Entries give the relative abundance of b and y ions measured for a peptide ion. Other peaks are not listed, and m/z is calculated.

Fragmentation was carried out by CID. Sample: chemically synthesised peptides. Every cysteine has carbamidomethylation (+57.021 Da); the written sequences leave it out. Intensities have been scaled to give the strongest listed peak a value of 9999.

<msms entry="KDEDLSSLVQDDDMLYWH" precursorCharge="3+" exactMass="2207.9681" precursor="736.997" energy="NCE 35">
<mass_to_charge>244.129 253.113 301.145 342.156 373.172 375.176 388.177 444.719 488.199 490.203 494.253 505.219 547.716 558.283 601.283 611.745 615.796 618.303 661.280 673.310 688.315 717.822 730.823 749.344 761.338 775.347 796.343 804.854 852.885 861.396 864.371 888.431 918.909 934.417 979.398 983.430 987.499 1027.457 1094.425 1115.558 1222.483 1230.585 1321.552 1345.612 1434.636 1460.639 1521.668 1591.679 1704.763 1867.827</mass_to_charge>
<y>213 90 136 2055 217 140 87 860 553 94 2185 9999 243 1509 2243 4653 2405 3960 2131 2221 1658 1477 67 1280 647 1329 2883 763 8983 270 1672 5493 246 3103 1882 374 4497 1780 3527 654 2673 245 325 145 10 100 16 21 14 8</y>
<label>"b2" "y3²⁺" "b5²⁺" "y2" "b3" "y5²⁺" "b7²⁺" "b8²⁺" "b4" "y7²⁺" "b9²⁺" "y3" "y8²⁺" "b10²⁺" "b5" "y9²⁺" "b11²⁺" "y4" "y10²⁺" "b12²⁺" "b6" "y11²⁺" "b13²⁺" "y5" "y12²⁺" "b7" "b14²⁺" "y13²⁺" "b15²⁺" "y14²⁺" "y6" "b8" "y15²⁺" "b16²⁺" "y7" "y16²⁺" "b9" "b17²⁺" "y8" "b10" "y9" "b11" "y10" "b12" "y11" "b13" "y12" "b14" "b15" "b16"</label>
</msms>

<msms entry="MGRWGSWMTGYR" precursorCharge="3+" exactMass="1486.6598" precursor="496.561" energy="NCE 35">
<mass_to_charge>173.089 175.119 189.069 198.106 248.629 266.128 294.639 314.150 338.155 338.182 345.170 395.204 407.189 431.195 450.705 479.216 496.251 531.250 547.239 572.256 575.750 588.271 627.292 650.306 657.281 675.303 678.817 813.371 861.382 900.403 957.425 992.423</mass_to_charge>
<y>342 1742 143 93 2146 157 229 3686 1972 1972 321 9999 3183 9994 687 7480 44 610 5541 408 935 696 7616 732 759 2895 8256 632 4924 47 32 992</y>
<label>"b3²⁺" "y1" "b2" "y3²⁺" "y4²⁺" "b4²⁺" "b5²⁺" "y5²⁺" "b6²⁺" "y2" "b3" "y3" "y6²⁺" "b7²⁺" "y7²⁺" "y8²⁺" "y4" "b4" "b9²⁺" "y9²⁺" "b10²⁺" "b5" "y5" "y10²⁺" "b11²⁺" "b6" "y11²⁺" "y6" "b7" "y7" "y8" "b8"</label>
</msms>

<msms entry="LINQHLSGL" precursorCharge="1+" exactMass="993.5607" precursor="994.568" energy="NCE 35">
<mass_to_charge>341.218 389.239 469.277 526.298 606.336 654.357 719.420 768.400 806.452 863.473 881.484</mass_to_charge>
<y>47 41 154 1722 5297 268 9999 2151 5234 3081 472</y>
<label>"b3" "y4" "b4" "y5" "b5" "y6" "b6" "y7" "b7" "b8" "y8"</label>
</msms>

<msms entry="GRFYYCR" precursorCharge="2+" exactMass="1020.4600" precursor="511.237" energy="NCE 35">
<mass_to_charge>175.119 214.130 331.142 335.150 344.166 361.198 404.676 424.181 482.727 498.213 524.262 661.276 687.325 808.345 847.356</mass_to_charge>
<y>1534 1835 156 1255 2129 713 408 300 812 4909 1766 5991 4943 9999 3347</y>
<label>"y1" "b2" "y4²⁺" "y2" "b5²⁺" "b3" "y5²⁺" "b6²⁺" "y6²⁺" "y3" "b4" "y4" "b5" "y5" "b6"</label>
</msms>

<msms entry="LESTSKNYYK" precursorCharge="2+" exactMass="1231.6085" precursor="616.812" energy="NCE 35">
<mass_to_charge>243.134 310.176 323.674 330.166 358.192 401.708 431.214 452.232 462.227 473.239 495.748 518.246 543.759 560.269 587.282 646.341 715.377 760.384 802.409 903.457 923.447 990.489 1086.510 1119.532</mass_to_charge>
<y>1144 566 4 317 19 125 44 296 50 414 9999 76 179 2539 1055 173 688 259 1660 1196 951 4821 1390 150</y>
<label>"b2" "y2" "b6²⁺" "b3" "y5²⁺" "y6²⁺" "b4" "y7²⁺" "b8²⁺" "y3" "y8²⁺" "b5" "b9²⁺" "y9²⁺" "y4" "b6" "y5" "b7" "y6" "y7" "b8" "y8" "b9" "y9"</label>
</msms>

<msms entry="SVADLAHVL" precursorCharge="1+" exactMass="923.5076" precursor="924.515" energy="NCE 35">
<mass_to_charge>368.229 373.172 439.266 486.256 552.350 557.293 667.377 694.352 738.414 793.420 837.483</mass_to_charge>
<y>573 34 229 53 252 212 213 3127 258 9999 8</y>
<label>"y3" "b4" "y4" "b5" "y5" "b6" "y6" "b7" "y7" "b8" "y8"</label>
</msms>

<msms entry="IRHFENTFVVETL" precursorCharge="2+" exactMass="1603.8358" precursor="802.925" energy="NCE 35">
<mass_to_charge>233.150 270.192 362.192 399.206 407.251 449.730 461.261 523.264 554.320 560.329 572.799 622.333 668.333 683.362 686.854 707.397 737.378 746.383 797.405 808.445 898.453 922.488 1045.521 1051.531 1144.590 1198.599 1243.658 1335.658 1372.701 1473.749 1491.759</mass_to_charge>
<y>147 117 323 17 61 131 347 710 227 238 3571 3735 28 512 9091 226 9999 250 74 3 543 85 1380 52 4336 45 3613 230 704 7 2</y>
<label>"y2" "b2" "y3" "b6²⁺" "b3" "b7²⁺" "y4" "b8²⁺" "b4" "y5" "b9²⁺" "b10²⁺" "y11²⁺" "b5" "b11²⁺" "y6" "b12²⁺" "y12²⁺" "b6" "y7" "b7" "y8" "b8" "y9" "b9" "y10" "b10" "y11" "b11" "b12" "y12"</label>
</msms>

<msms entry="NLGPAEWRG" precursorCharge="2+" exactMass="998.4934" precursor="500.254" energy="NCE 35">
<mass_to_charge>228.134 232.140 285.156 309.653 358.180 382.208 386.690 418.220 443.233 453.246 462.738 547.262 582.288 618.299 715.352 768.367 772.374 885.458 924.469</mass_to_charge>
<y>3171 168 1576 17 545 27 2298 1202 1234 152 933 532 348 159 4670 80 9999 23 2</y>
<label>"b2" "y2" "b3" "y5²⁺" "y6²⁺" "b4" "y7²⁺" "y3" "y8²⁺" "b5" "b8²⁺" "y4" "b6" "y5" "y6" "b7" "y7" "y8" "b8"</label>
</msms>

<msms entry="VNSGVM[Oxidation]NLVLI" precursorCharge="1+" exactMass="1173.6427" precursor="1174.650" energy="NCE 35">
<mass_to_charge>344.254 358.172 457.241 457.338 571.381 604.276 718.319 718.417 817.485 831.403 874.507 930.471 961.539 1043.555 1075.582</mass_to_charge>
<y>25 73 163 163 38 433 954 954 262 3906 235 9999 1318 9657 282</y>
<label>"y3" "b4" "b5" "y4" "y5" "b6" "b7" "y6" "y7" "b8" "y8" "b9" "y9" "b10" "y10"</label>
</msms>

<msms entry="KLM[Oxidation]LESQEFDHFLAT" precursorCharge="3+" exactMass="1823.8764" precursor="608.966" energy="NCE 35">
<mass_to_charge>191.103 242.186 304.187 316.178 352.174 389.222 423.723 425.708 451.255 488.244 490.230 502.306 554.259 561.779 597.775 619.292 631.348 662.296 687.822 703.341 718.380 761.356 792.356 817.898 846.439 850.409 853.416 975.482 979.452 1122.550 1237.577</mass_to_charge>
<y>229 29 12 27 13 83 59 8 38 233 38 106 26 146 1998 27 379 23 211 30 77 639 49 7431 205 56 9999 222 22 6 53</y>
<label>"y2" "b2" "y3" "b5²⁺" "y6²⁺" "b3" "b7²⁺" "y7²⁺" "y4" "b8²⁺" "y8²⁺" "b4" "y9²⁺" "b9²⁺" "y10²⁺" "b10²⁺" "b5" "y11²⁺" "b11²⁺" "y6" "b6" "b12²⁺" "y13²⁺" "b13²⁺" "b7" "y7" "b14²⁺" "b8" "y8" "b9" "b10"</label>
</msms>

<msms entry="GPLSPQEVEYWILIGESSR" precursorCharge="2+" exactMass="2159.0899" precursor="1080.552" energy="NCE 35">
<mass_to_charge>349.183 355.198 452.250 478.226 530.793 535.247 580.309 612.325 648.331 709.352 726.380 761.415 808.420 854.931 874.499 937.463 946.973 1003.515 1052.042 1060.579 1100.526 1223.642 1286.605 1352.684 1399.689 1451.753 1512.773 1580.796 1625.857 1682.879 1708.854 1805.907 1811.921 1892.939 1898.953 1985.985</mass_to_charge>
<y>865 879 130 1025 23 9999 337 33 4353 621 79 8402 1268 419 4543 1571 1744 212 424 5336 1130 5009 1400 7240 2988 3344 2014 1795 3818 312 388 5312 510 779 93 124</y>
<label>"y3" "b4" "b5" "y4" "y9²⁺" "y5" "b6" "y10²⁺" "y6" "b7" "y12²⁺" "y7" "b8" "y14²⁺" "y8" "b9" "y16²⁺" "y17²⁺" "y18²⁺" "y9" "b10" "y10" "b11" "y11" "b12" "y12" "b13" "y13" "b14" "b15" "y14" "y15" "b16" "y16" "b17" "b18"</label>
</msms>

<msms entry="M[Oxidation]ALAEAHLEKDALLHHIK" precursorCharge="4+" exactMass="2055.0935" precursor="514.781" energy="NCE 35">
<mass_to_charge>147.113 178.776 199.132 216.471 219.080 254.166 260.197 267.661 277.845 316.187 324.203 332.164 358.885 370.673 380.745 397.256 401.900 403.201 409.201 416.264 427.215 432.880 470.575 485.281 491.737 508.269 508.960 532.244 534.315 537.825 551.974 553.956 555.784 575.653 599.642 602.346 603.281 613.298 613.348 637.337 647.399 648.816 658.888 705.358 727.417 740.340 760.483 762.936 827.457 830.430 831.520 853.424 862.976 898.959 946.547 955.501 982.466 1203.684</mass_to_charge>
<y>51 9 66 32 968 14 274 147 10 45 352 1110 115 236 113 424 130 168 137 2232 209 64 252 488 2281 484 2800 432 931 239 1230 162 83 9999 629 482 172 8398 8398 4011 637 393 1525 159 318 90 83 169 273 172 95 27 347 89 28 5 40 3</y>
<label>"y1" "y4³⁺" "y3²⁺" "y5³⁺" "b2" "y6³⁺" "y2" "y4²⁺" "y7³⁺" "y8³⁺" "y5²⁺" "b3" "y9³⁺" "b7²⁺" "y6²⁺" "y3" "y10³⁺" "b4" "b11³⁺" "y7²⁺" "b8²⁺" "b12³⁺" "b13³⁺" "y12³⁺" "b9²⁺" "b14³⁺" "y13³⁺" "b5" "y4" "y9²⁺" "y14³⁺" "b15³⁺" "b10²⁺" "y15³⁺" "b16³⁺" "y10²⁺" "b6" "b11²⁺" "y16³⁺" "b17³⁺" "y5" "b12²⁺" "y11²⁺" "b13²⁺" "y12²⁺" "b7" "y6" "y13²⁺" "y14²⁺" "b15²⁺" "y7" "b8" "y15²⁺" "b16²⁺" "y8" "b17²⁺" "b9" "y10"</label>
</msms>

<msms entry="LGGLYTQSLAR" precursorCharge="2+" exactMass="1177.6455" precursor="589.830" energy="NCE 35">
<mass_to_charge>171.113 175.119 228.134 246.156 287.669 338.193 341.218 359.240 419.725 446.272 476.267 504.282 504.777 533.288 574.331 605.329 675.378 733.388 820.420 838.442 933.504 951.526 1004.541 1008.547 1065.569</mass_to_charge>
<y>163 175 1559 746 9 14 1204 580 492 2145 1948 2269 2269 460 2225 232 7782 588 675 9999 457 425 398 704 636</y>
<label>"b2" "y1" "b3" "y2" "y5²⁺" "y6²⁺" "b4" "y3" "y7²⁺" "y4" "y8²⁺" "b5" "y9²⁺" "y10²⁺" "y5" "b6" "y6" "b7" "b8" "y7" "b9" "y8" "b10" "y9" "y10"</label>
</msms>